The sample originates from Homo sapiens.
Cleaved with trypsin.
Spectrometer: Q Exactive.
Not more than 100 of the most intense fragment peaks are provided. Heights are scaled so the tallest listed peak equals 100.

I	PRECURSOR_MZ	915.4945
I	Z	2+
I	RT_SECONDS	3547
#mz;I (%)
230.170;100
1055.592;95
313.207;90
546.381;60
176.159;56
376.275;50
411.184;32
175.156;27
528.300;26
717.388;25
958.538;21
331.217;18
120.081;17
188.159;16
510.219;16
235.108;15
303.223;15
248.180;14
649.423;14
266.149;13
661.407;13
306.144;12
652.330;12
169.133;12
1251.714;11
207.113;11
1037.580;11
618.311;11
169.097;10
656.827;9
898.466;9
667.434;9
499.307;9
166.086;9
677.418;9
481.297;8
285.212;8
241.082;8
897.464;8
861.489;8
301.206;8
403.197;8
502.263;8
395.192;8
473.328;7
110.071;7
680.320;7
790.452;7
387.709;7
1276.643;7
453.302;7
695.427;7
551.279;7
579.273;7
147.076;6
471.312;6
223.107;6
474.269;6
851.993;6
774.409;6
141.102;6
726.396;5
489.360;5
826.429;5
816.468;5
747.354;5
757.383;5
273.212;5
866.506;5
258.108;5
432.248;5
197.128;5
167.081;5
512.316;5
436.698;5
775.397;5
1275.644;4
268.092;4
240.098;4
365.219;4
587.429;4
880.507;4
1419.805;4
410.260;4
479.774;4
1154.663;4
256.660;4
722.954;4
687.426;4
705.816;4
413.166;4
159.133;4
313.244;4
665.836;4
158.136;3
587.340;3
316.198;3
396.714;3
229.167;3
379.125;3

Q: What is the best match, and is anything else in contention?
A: (+229.16)-T(+79.97)PAPVPPAEDGIK(+229.16)
Probability correct: 99%
Lower-ranked matches: none

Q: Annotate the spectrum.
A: 230.17: intact tag, 1055.59: y8, 546.38: y3, 376.28: y1, 411.18: b1, 528.30: y8(2+), 958.54: y7, 510.22: int(PPAED), 266.15: int(PAP), 661.41: y4, 1251.71: y10, 1037.58: y8-H2O, 677.42: b5-H3PO4, 481.30: b3-H3PO4, 861.49: y6, 395.19: int(PPAE), 790.45: y5, 551.28: a3, 579.27: b3, 489.36: y2, 757.38: b5-H2O, 866.51: p-H3PO4(2+), 775.40: b5, 365.22: int(PAPV), 1419.81: y12, 410.26: b2-H3PO4, 479.77: y7(2+), 1154.66: y9, 413.17: int(PAED)

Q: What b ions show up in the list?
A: b1, b3 and b5.